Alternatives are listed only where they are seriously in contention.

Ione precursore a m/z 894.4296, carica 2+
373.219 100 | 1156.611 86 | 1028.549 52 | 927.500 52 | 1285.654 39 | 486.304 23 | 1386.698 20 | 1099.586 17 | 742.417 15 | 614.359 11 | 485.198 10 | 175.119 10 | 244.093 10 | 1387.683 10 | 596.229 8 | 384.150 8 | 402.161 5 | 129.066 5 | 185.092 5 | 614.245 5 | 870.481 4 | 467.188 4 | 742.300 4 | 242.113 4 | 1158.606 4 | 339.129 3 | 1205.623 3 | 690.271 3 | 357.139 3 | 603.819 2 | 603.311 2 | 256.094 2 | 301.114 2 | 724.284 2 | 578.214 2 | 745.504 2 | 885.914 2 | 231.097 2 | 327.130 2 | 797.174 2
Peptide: GADGTTEGATGQQQLPTR 0.99
Modifications: none
Molecular formula: C71H118N24O30
Theoretical neutral mass: 1786.8446 Da
Matched intensity: 88%
Backbone bonds with an ion: 15 of 17
Protein: TRAF3-interacting protein 1 C-terminal domain-containing protein (Tb10.70.7880, Q38CJ3)
Residues: 323-340
Neutral mass: 1786.845 Da
Residues whose order the peaks leave open: G1-A2, P16-T17
Fragment matches: {"373.219": "y3", "1156.611": "y11", "1028.549": "y9", "927.500": "y8", "1285.654": "y12", "486.304": "y4", "1386.698": "y13", "1099.586": "y10", "742.417": "y6", "614.359": "y5", "485.198": "b6-H2O", "175.119": "y1", "244.093": "b3", "384.150": "b5-H2O", "402.161": "b5", "129.066": "b2", "614.245": "b7-H2O", "870.481": "y7", "742.300": "b9-H2O", "301.114": "b4", "885.914": "prec-NH3++", "231.097": "int. TE"}

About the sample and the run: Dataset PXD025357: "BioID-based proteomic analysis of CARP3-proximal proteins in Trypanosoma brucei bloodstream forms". The biological source of the sample is Trypanosoma brucei. Proteolytic enzyme: trypsin. The data come from Q Exactive. Peaks come from MaxQuant's processed lists, in which most multiply charged fragments are given as 1+.